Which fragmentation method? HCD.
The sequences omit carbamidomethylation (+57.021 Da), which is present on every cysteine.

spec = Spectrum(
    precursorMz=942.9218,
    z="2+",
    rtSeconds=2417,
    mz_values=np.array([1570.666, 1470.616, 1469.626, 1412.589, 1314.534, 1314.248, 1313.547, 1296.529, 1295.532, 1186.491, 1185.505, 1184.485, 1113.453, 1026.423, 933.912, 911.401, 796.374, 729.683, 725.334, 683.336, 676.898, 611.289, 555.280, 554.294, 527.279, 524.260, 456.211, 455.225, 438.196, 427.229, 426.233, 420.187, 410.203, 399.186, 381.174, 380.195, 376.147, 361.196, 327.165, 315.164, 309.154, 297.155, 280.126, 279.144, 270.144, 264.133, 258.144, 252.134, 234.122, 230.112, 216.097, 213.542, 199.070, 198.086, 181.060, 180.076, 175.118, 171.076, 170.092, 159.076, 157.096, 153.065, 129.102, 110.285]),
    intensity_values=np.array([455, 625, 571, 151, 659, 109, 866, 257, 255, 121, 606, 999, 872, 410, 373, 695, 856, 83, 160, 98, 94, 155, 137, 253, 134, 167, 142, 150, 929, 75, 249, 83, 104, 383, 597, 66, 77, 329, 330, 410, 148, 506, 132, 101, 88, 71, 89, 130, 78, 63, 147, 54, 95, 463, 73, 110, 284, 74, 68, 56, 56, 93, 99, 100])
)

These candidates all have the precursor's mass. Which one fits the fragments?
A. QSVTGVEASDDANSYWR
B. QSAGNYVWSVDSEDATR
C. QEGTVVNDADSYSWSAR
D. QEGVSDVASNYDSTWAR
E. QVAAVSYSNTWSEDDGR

A, which is QSVTGVEASDDANSYWR. Counting the matched b and y ions gives 16 for A, 2 for B, 1 for C, 1 for D and 1 for E.

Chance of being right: 99%
Fragment matches: 1184.485 [y10] | 1113.453 [y9] | 1313.547 [y11] | 796.374 [y6] | 911.401 [y7] | 1469.626 [y13] | 297.155 [b3-H2O] | 198.086 [b2-H2O] | 1570.666 [y14] | 315.164 [b3] | 1026.423 [y8] | 399.186 [b4-NH3] | 933.912 [precursor-H2O²⁺] | 361.196 [y2] | 175.118 [y1] | 1296.529 [y11-H2O M+1] | 1295.532 [y11-H2O] | 554.294 [b6-H2O] | 524.260 [y3] | 725.334 [y5] | 611.289 [y4] | 1412.589 [y12] | 455.225 [b5-H2O] | 216.097 [b2] | 456.211 [b5-NH3] | 555.280 [b6-NH3] | 129.102 [int(GV-CO)] | 683.336 [b7-H2O] | 199.070 [b2-NH3] | 258.144 [int(VTG)] | 157.096 [int(GV)] | 159.076 [int(TG)]